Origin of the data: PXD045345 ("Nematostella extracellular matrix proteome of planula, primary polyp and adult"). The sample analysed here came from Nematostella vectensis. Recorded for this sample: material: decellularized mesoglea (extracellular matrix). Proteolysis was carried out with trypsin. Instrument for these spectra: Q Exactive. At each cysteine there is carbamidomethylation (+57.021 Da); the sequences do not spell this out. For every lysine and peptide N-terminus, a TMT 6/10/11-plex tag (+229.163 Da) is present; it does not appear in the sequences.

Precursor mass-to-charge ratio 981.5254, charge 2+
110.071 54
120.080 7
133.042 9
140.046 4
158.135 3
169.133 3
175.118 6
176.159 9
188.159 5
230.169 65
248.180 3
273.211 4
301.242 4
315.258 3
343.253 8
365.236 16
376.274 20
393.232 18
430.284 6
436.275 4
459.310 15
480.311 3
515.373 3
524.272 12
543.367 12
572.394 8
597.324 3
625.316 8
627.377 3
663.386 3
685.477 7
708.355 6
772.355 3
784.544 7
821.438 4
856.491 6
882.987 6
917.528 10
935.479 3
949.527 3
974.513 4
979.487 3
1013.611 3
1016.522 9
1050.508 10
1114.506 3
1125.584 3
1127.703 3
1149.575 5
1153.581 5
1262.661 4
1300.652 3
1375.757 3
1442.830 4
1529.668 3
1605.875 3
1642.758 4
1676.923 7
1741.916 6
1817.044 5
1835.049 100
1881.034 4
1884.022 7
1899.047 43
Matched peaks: 230.169 = cleaved tag | 365.236 = a1 | 376.274 = y1 | 393.232 = b1 | 459.310 = y2-CH4SO | 524.272 = b2 | 572.394 = y3-CH4SO | 597.324 = a3 | 625.316 = b3 | 685.477 = y4-CH4SO | 708.355 = b4-CH4SO | 772.355 = b4 | 784.544 = y5-CH4SO | 821.438 = b5-CH4SO | 935.479 = b6-CH4SO | 949.527 = precursor-CH4SO(2+) | 1013.611 = y7-CH4SO | 1050.508 = b7-CH4SO | 1114.506 = b7 | 1149.575 = b8-CH4SO | 1262.661 = b9-CH4SO
Possible identities: {"YMTM[+15.9949]LNDVLLM[+15.9949]K": "probable, 90%"}
Mods: oxidation on M4 and oxidation on M11; Molecular formula: C81[13C]8H150N16[15N]2O24S3; Calculated monoisotopic mass: 1961.0442 Da; Explained intensity: 36%; Cleavages seen: 6 of 11; Source protein: Elongation factor 1-gamma (NEMVEDRAFT_v1g178546, A7RIW1); Protein positions: 134-145; Order not shown by the fragments: L5-D7, V8-M11